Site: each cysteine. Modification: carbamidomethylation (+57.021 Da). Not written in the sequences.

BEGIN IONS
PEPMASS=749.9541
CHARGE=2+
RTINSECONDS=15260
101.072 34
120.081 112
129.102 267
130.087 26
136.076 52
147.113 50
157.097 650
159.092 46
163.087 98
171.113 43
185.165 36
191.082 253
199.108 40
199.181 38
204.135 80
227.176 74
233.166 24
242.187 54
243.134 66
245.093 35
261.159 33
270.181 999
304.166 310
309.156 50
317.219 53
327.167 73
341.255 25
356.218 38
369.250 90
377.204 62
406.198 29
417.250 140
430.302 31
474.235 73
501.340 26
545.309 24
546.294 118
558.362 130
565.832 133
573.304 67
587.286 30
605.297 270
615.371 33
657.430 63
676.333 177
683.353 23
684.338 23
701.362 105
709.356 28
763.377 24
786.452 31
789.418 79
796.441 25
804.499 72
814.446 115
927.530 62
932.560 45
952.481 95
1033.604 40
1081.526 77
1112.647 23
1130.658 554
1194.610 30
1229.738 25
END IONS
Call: (carb)-LLVPTQFVGAIIGK - 50% / (carb)-ILVPTQFVGAIIGK - 50%
Precursor neutral mass: 1497.894 Da
Peak labels for the first candidate: 270.181 is b(2); 157.097 is b(1); 1130.658 is y(11); 304.166 is internal-FVG; 129.102 is a(1); 565.832 is y(11)++; 558.362 is y(6); 120.081 is F immonium; 369.250 is b(3); 204.135 is y(2); 227.176 is internal-II; 327.167 is internal-PTQ; 474.235 is internal-PTQF; 804.499 is y(8); 573.304 is internal-PTQFV; 657.430 is y(7); 242.187 is a(2); 317.219 is y(3); 309.156 is internal-PTQ-H2O; 147.113 is y(1); 932.560 is y(9); 171.113 is internal-IG; 1033.604 is y(10); 199.108 is internal-PT; 199.181 is internal-II-CO; 101.072 is Q immonium; 615.371 is y(12)++; 430.302 is y(4); 130.087 is y(1)-NH3; 501.340 is y(5); 341.255 is a(3); 1229.738 is y(12); 1112.647 is y(11)-H2O

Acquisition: Species sampled: Homo sapiens. Experimental condition: material: cell line; strain: SNU119. Protein cleavage by trypsin. Fragment ions were generated by HCD.